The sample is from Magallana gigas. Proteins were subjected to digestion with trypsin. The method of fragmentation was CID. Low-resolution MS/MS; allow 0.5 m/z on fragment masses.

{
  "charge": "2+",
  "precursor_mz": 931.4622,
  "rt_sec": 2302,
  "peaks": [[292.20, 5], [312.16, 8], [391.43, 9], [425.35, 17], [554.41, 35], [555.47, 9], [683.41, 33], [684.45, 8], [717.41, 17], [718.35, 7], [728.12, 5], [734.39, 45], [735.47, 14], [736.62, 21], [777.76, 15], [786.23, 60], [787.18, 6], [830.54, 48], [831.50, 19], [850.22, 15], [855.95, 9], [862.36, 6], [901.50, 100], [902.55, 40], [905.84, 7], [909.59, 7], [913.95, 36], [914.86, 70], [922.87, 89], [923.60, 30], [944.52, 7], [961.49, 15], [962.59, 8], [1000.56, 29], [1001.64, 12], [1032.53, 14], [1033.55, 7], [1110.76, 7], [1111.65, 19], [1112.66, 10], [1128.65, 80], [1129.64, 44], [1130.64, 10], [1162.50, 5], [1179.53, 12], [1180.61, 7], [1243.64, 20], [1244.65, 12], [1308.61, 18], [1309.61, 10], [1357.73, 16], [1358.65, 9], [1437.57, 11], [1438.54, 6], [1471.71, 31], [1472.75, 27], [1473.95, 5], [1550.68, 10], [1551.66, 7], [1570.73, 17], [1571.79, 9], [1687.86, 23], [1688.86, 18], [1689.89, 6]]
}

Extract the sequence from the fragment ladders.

The precursor's neutral mass is 1860.910 Da, given m/z 931.4622 and charge 2+.

y ions read from the C-terminal end; the starting point is water plus a proton (19.018):
y2 312.16: +293.14 = maybe H + R; order not shown
y3 425.35: +113.19 = L/I
y4 554.41: +129.06 = E
y5 683.41: +129.00 = E
y6 830.54: +147.13 = F
y7 901.50: +70.96 = A
y8 1000.56: +99.06 = V
y9 1128.65: +128.09 = K/Q
y10 1243.64: +114.99 = D
y11 1357.73: +114.09 = N
y12 1471.71: +113.98 = N
y13 1570.73: +99.02 = V
Spacing between the final y ion and MH+: 291.19 = maybe K/Q + Y; order not shown

b series | from N-terminus | start H+ (1.007):
b2 292.20: +291.19 = maybe K/Q + Y; order not shown
b3 391.43: +99.23 = V
b 734.39: +342.96 = an unresolved gap
b 862.36: +127.97 = K/Q
b 961.49: +99.13 = V
b 1032.53: +71.04 = A
b 1179.53: +147.00 = F
b 1308.61: +129.08 = E
b 1437.57: +128.96 = E
b 1550.68: +113.11 = L/I
b 1687.86: +137.18 = H
From the final b ion to the whole peptide (MH+ minus water): 156.05 = R

The steps fix [291.19 Da]VNND(K/Q)VAFEELHR, where a mass stands for residues that they leave open. Mass does not tell L from I, so L stands for either.

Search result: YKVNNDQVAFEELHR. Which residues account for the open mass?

- YK: calculated 291.158, observed 291.19
Its calculated mass is 1860.912 Da, and the precursor gives 1860.910.

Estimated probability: 0.99
Peak labels:
292.20,b2
312.16,y2
391.43,b3
425.35,y3
554.41,y4
555.47,y4 13C
683.41,y5
684.45,y5 13C
717.41,b6-NH3
718.35,b6-NH3 13C
734.39,b6
735.47,b6 13C
736.62,y12++
786.23,y13++
830.54,y6
831.50,y6 13C
850.22,y14++
862.36,b7
901.50,y7
902.55,y7 13C
922.87,precursor-H2O++
944.52,b8-NH3
961.49,b8
962.59,b8 13C
1000.56,y8
1001.64,y8 13C
1032.53,b9
1033.55,b9 13C
1110.76,y9-H2O
1111.65,y9-NH3
1112.66,y9-NH3 13C
1128.65,y9
1129.64,y9 13C
1162.50,b10-NH3
1179.53,b10
1180.61,b10 13C
1243.64,y10
1244.65,y10 13C
1308.61,b11
1309.61,b11 13C
1357.73,y11
1358.65,y11 13C
1437.57,b12
1438.54,b12 13C
1471.71,y12
1472.75,y12 13C
1550.68,b13
1551.66,b13 13C
1570.73,y13
1571.79,y13 13C
1687.86,b14
1688.86,b14 13C